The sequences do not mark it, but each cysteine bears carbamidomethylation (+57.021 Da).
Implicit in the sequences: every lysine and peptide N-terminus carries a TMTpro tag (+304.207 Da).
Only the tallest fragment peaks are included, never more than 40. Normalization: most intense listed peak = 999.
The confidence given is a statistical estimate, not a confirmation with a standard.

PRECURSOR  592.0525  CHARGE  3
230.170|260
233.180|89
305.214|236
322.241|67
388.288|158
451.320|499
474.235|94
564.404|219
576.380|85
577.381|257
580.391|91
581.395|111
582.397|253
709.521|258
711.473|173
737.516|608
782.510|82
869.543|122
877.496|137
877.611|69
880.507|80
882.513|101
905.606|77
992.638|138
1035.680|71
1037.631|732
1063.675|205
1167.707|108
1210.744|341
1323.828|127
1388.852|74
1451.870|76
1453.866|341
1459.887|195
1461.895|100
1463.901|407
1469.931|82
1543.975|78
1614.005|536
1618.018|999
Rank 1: KPASAFIK
Confidence in the match: very strong
Runners-up: none found
Molecular formula: C65[13C]21H143N13[15N]6O19; Precursor mass error: +1.3 ppm; Observed mass: 1773.136 Da; Order not fixed by the main ion series: P2-A3
Ions assigned:
230.170|260 (unassigned)
233.180|89 (unassigned)
305.214|236 (whole tag)
322.241|67 (unassigned)
388.288|158 (unassigned)
451.320|499 (y1)
474.235|94 (int. PASAF)
564.404|219 (y2)
576.380|85 (unassigned)
577.381|257 (unassigned)
580.391|91 (unassigned)
581.395|111 (unassigned)
582.397|253 (unassigned)
709.521|258 (a1)
711.473|173 (y3)
737.516|608 (b1)
782.510|82 (y4)
869.543|122 (y5)
877.496|137 (unassigned)
877.611|69 (a3)
880.507|80 (unassigned)
882.513|101 (unassigned)
905.606|77 (b3)
992.638|138 (b4)
1035.680|71 (a5)
1037.631|732 (y7)
1063.675|205 (b5)
1167.707|108 (unassigned)
1210.744|341 (b6)
1323.828|127 (b7)
1388.852|74 (unassigned)
1451.870|76 (unassigned)
1453.866|341 (unassigned)
1459.887|195 (unassigned)
1461.895|100 (unassigned)
1463.901|407 (unassigned)
1469.931|82 (unassigned)
1543.975|78 (unassigned)
1614.005|536 (unassigned)
1618.018|999 (unassigned)

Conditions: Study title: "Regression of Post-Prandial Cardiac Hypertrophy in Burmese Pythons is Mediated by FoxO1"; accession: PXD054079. The sample is from Python bivittatus. Protease used: trypsin. Instrument for these spectra: Q Exactive HF-X. Fragment m/z values are singly charged equivalents where a charge could be assigned, and as recorded otherwise.